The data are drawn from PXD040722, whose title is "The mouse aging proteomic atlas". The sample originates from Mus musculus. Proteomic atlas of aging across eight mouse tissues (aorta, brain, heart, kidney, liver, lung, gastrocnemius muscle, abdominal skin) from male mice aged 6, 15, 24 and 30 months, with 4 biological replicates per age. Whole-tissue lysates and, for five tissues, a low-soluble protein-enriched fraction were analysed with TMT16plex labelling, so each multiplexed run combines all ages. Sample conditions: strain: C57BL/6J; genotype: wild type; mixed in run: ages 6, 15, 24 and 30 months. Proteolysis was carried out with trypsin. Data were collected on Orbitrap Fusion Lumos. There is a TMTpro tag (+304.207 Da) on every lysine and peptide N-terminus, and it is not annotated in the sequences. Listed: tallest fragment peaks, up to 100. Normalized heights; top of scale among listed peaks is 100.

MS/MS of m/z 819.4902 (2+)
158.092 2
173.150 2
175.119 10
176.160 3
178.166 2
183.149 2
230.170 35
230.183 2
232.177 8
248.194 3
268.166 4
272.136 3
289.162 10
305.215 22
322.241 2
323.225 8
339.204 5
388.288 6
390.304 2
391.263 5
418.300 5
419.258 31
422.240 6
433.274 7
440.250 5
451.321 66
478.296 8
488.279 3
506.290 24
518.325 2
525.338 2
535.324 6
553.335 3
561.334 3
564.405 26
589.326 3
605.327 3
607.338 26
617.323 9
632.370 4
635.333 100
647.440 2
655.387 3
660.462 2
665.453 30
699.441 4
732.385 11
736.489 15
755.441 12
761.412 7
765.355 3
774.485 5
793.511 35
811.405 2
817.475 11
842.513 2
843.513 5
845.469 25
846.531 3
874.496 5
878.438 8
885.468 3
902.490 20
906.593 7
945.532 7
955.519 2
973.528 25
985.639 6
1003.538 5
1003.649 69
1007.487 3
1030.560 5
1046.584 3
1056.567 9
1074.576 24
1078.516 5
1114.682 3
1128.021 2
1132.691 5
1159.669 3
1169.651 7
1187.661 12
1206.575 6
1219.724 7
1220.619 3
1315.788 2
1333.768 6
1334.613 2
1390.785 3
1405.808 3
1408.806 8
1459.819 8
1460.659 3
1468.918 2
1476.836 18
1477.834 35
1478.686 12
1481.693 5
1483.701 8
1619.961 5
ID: NSEPLGATIK
Estimated probability: 99%
Next best: none close
Modifications: only the fixed ones | Chemical formula: C60[13C]14H126N14[15N]4O22 | Calculated mass: 1636.9645 Da | Error: +0.8 ppm | Source protein: MAGUK p55 subfamily member 7 (Mpp7, Q8BVD5) | Protein's organism: Mus musculus | Measured neutral mass: 1636.966 Da
Assigned peaks: [(268.166, "int. PLG"), (305.215, "whole tag"), (339.204, "int. PLGA"), (391.263, "a1"), (419.258, "b1"), (440.250, "int. PLGAT"), (451.321, "y1"), (478.296, "a2"), (488.279, "b2-H2O"), (506.290, "b2"), (553.335, "int. PLGATI"), (564.405, "y2"), (607.338, "a3"), (617.323, "b3-H2O"), (635.333, "b3"), (647.440, "y3-H2O"), (665.453, "y3"), (732.385, "b4"), (736.489, "y4"), (793.511, "y5"), (817.475, "a5"), (845.469, "b5"), (874.496, "a6"), (885.468, "b6-NH3"), (902.490, "b6"), (906.593, "y6"), (945.532, "a7"), (955.519, "b7-H2O"), (973.528, "b7"), (985.639, "y7-H2O"), (1003.649, "y7"), (1046.584, "a8"), (1056.567, "b8-H2O"), (1074.576, "b8"), (1114.682, "y8-H2O"), (1132.691, "y8"), (1159.669, "a9"), (1169.651, "b9-H2O"), (1187.661, "b9"), (1219.724, "y9")]